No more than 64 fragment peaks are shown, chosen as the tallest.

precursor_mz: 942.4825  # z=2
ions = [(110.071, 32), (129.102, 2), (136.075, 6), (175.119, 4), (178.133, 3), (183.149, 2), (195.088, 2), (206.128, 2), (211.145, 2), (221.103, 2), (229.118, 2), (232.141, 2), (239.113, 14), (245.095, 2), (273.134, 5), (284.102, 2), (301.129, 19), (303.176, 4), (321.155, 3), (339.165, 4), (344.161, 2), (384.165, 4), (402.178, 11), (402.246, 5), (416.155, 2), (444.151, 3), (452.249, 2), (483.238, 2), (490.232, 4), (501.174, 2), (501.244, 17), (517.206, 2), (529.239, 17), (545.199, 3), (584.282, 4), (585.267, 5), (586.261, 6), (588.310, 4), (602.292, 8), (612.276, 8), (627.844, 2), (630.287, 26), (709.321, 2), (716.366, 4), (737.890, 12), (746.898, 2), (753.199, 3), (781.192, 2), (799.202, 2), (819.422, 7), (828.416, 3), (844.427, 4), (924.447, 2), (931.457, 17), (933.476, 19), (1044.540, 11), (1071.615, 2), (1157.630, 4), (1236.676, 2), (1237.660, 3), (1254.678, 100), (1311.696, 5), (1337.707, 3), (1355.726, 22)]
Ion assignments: 175.119 is y1 +R; 232.141 is y2 +G; 303.176 is y3 +A; 402.246 is y4 +V; 588.310 is y6 +GE; 716.366 is y7 +Q; 844.427 is y8 +Q; 931.457 is y9 +S; 1044.540 is y10 +I; 1157.630 is y11 +I; 1254.678 is y12 +P; 627.844 is y12 2+; 1355.726 is y13 +T; 746.898 is y14 2+ +H; 229.118 is b2 +LD; 529.239 is b4 +YH; 630.287 is b5 +T; 1236.676 is y12-H2O; 1237.660 is y12-NH3; 1337.707 is y13-H2O; 737.890 is y14-H2O 2+; 819.422 is y15-H2O 2+; 612.276 is b5-H2O; 501.244 is a4; 602.292 is a5; 933.476 is prec-H2O 2+; 183.149 is internal-PI-CO; 211.145 is internal-PI; 221.103 is internal-HT-H2O; 239.113 is internal-HT; 273.134 is internal-YH-CO; 301.129 is internal-YH; 384.165 is internal-YHT-H2O; 402.178 is internal-YHT; 416.155 is internal-DYH; 517.206 is internal-DYHT; 110.071 is Imm-H; 136.075 is Imm-Y
Call: LDYHTPIISQQGEVAGR (99%)
Calculated monoisotopic mass: 1882.9537 Da; Explained intensity: 85%; Bond coverage: 14 of 16; Residues the ladder does not order: L1-D2, G12-E13

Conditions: Material from Drosophila melanogaster was analysed. Protease: trypsin. Fragmentation by HCD; spectra measured on Q Exactive.